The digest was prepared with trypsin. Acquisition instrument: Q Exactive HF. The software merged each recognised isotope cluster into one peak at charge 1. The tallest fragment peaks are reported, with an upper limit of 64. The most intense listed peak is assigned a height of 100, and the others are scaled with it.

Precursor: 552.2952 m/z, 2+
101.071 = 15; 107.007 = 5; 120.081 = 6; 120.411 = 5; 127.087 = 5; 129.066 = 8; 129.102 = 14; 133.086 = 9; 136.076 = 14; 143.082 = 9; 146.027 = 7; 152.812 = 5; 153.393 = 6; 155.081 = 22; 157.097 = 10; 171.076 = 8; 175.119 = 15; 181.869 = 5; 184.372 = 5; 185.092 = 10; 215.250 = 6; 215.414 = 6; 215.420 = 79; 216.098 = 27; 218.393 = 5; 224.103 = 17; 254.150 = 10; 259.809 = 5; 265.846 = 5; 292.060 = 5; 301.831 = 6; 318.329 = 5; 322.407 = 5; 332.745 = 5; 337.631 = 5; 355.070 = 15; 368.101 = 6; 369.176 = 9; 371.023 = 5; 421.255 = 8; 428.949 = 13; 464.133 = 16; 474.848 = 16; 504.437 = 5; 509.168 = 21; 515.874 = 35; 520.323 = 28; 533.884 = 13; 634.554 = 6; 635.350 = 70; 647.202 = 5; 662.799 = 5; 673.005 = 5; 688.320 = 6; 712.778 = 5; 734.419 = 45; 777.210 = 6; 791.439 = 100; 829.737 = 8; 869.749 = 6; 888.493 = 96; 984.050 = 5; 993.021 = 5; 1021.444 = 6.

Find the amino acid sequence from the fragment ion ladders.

Precursor at m/z 552.2952 and 2+, hence neutral mass 1102.576 Da.

We read the y series from the C-terminus, starting from water plus a proton (19.018):
y1 175.119: +156.101 = R
y3 421.255: +246.136 = a mass that would fit F + V
y4 520.323: +99.068 = V
y5 635.350: +115.027 = D
y6 734.419: +99.069 = V
y7 791.439: +57.020 = G
y8 888.493: +97.054 = P
From the final y ion to the full peptide (MH+): 215.09 = a mass that would fit N + T, or Q + S

The b-ion series, read from the N-terminus, with a start of 1.007 (one proton):
b? 129.066: +128.059 = a mass that would fit Q, or A + G
b? 216.098: +87.032 = S

These steps get as far as [128.059]SPGVDV[246.136]R, leaving the gaps open.

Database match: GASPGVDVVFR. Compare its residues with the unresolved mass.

- GA: calculated 128.059, observed 128.059
- VF: calculated 246.137, observed 246.136
Whole peptide: calculated 1102.577 Da, measured 1102.576.

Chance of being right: 0.99
Matched peaks: a2 101.071, imm. F 120.081, int PG-CO 127.087, b2 129.066, int GV-CO 129.102, int PG 155.081, int GV 157.097, y1 175.119, int SP 185.092, b3 216.098, int PGV 254.150, int PGVD 369.176, y3 421.255, y4 520.323, y5 635.350, y6 734.419, y7 791.439, y8 888.493